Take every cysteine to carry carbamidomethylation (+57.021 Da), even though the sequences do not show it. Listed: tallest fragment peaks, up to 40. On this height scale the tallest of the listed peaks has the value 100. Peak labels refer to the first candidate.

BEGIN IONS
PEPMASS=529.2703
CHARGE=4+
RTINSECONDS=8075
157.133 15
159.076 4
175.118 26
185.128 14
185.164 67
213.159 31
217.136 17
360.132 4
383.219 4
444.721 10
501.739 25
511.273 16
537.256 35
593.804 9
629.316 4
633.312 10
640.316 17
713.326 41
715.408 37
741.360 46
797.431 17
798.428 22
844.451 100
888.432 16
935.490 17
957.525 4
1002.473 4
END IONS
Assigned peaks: y1 +R 175.12, y3 +HA 383.22, y4 +Q 511.27, y5 +E 640.32, y6 +T 741.36, y7 +F 888.43, y7++ 444.72, y8 +N 1002.47, y8++ 501.74, y9++ +A 537.26, y10++ +L 593.80, y11++ +A 629.32
Putative peptide: AKLAESEQALANFTEQHAR (near certain)
Mods: none
Elemental formula: C90H144N28O31
Calculated mass: 2113.0552 Da
Share of listed intensity explained: 35%
Backbone bonds with an ion: 10 of 18
Measured neutral mass: 2113.052 Da
Order not fixed by the main ion series: A1-Q8, H17-A18

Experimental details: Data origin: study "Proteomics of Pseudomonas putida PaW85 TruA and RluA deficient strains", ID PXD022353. Source species: Pseudomonas putida KT2440. Recorded for this sample: strain: PaW85 (KT2440 isogenic); material: whole cells; genotype: rluA deletion; medium: M9 glucose + casamino acids; time: mid-log phase. Digestion of the proteins employed trypsin. Instrument: LTQ Orbitrap XL.